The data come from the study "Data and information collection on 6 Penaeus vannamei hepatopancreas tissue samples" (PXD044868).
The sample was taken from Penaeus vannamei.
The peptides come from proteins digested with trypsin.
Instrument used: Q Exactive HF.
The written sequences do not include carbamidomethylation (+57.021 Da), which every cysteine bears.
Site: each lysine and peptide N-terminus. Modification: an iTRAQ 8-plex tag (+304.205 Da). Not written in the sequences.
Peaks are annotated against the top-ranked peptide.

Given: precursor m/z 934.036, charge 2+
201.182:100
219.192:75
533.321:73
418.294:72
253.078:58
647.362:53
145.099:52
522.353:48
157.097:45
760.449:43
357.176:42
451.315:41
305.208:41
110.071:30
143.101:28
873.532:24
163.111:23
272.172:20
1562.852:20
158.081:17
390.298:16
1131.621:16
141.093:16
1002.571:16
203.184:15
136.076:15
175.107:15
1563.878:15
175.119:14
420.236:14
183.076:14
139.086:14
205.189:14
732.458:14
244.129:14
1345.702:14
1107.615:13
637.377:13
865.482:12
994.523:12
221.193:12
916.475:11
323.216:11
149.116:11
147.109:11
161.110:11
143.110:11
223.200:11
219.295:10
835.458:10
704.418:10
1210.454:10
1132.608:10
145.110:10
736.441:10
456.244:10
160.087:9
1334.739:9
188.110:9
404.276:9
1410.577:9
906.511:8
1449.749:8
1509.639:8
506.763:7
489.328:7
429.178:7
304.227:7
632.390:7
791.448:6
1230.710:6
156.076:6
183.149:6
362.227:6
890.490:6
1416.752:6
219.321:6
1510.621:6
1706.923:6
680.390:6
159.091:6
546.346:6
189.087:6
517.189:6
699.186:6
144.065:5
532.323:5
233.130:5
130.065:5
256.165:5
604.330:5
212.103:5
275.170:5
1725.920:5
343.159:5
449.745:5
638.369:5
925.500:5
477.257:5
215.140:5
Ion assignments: {"451.315": "y1", "522.353": "y2", "637.377": "y3", "736.441": "y4", "865.482": "y5", "994.523": "y6", "1107.615": "y7", "1334.739": "y9", "1449.749": "y10", "418.294": "b1", "533.321": "b2", "647.362": "b3", "760.449": "b4", "873.532": "b5", "1002.571": "b6", "1131.621": "b7", "1345.702": "b9", "1416.752": "b10", "390.298": "a1", "343.159": "int(DNI)", "456.244": "int(DNII)", "305.208": "cleaved tag"}
Likeliest peptide: IDNIIEEVDAK [almost certain]
PTMs: only the fixed ones; Elemental formula: C68[13C]14H139N19[15N]2O27; Calculated mass: 1866.0560 Da; Matched intensity: 34%; Backbone bonds with an ion: 10 of 10; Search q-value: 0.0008; Protein: Uncharacterized protein (C7M84_006900, A0A423TDP7); Organism: Penaeus vannamei